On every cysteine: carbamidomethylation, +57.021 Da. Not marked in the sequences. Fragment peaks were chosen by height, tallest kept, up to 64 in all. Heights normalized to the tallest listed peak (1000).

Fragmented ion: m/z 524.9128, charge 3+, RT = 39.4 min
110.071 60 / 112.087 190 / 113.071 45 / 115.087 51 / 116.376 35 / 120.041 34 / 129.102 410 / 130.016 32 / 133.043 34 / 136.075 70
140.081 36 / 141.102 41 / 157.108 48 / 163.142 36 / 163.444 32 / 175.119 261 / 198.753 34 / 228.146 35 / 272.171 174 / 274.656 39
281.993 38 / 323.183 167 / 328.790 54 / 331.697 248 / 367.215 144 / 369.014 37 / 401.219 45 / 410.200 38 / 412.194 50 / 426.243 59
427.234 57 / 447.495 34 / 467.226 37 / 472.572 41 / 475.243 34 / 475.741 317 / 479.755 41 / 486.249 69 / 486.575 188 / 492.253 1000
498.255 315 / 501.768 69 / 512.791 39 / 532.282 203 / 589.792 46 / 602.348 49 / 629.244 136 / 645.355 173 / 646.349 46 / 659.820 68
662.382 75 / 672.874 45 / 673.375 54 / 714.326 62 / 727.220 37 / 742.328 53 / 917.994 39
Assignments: 492.253: precursor-H3PO4³⁺, 175.119: y1, 331.697: y5²⁺, 532.282: y9²⁺, 112.087: imm R-NH3, 272.171: y2, 645.355: y5-NH3, 323.183: y5-NH3²⁺, 367.215: y6²⁺, 629.244: b6-H3PO4, 662.382: y5, 659.820: y12-H3PO4²⁺, 110.071: imm H, 742.328: b7-H3PO4, 412.194: b4-H3PO4, 157.108: y1-H2O, 589.792: y10²⁺, 274.656: y4-NH3²⁺, 727.220: b6, 228.146: b2, 133.043: imm C(cam)
Peptide call: RAS(ph)DCGLAPHRPR (prob. 99%)
Mods: phosphorylation on S3; Calculated monoisotopic mass: 1571.7140 Da; Mass error: +1.6 ppm; Explained intensity: 55%; Backbone bonds with an ion: 8 of 12; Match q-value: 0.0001; Species: Homo sapiens; Order not fixed by the main ion series: R1-A2, C5-G6, P9-R11

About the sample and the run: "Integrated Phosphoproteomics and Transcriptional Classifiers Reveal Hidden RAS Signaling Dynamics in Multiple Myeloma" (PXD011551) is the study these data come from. Taxonomy: Homo sapiens. Sample conditions: health: multiple myeloma; strain: AMO-1; extract: phosphopeptide enrichment (Fe3+-IMAC). Enzymatic digestion was performed using trypsin. For these measurements the instrument was Q Exactive Plus and fragmentation was done by HCD.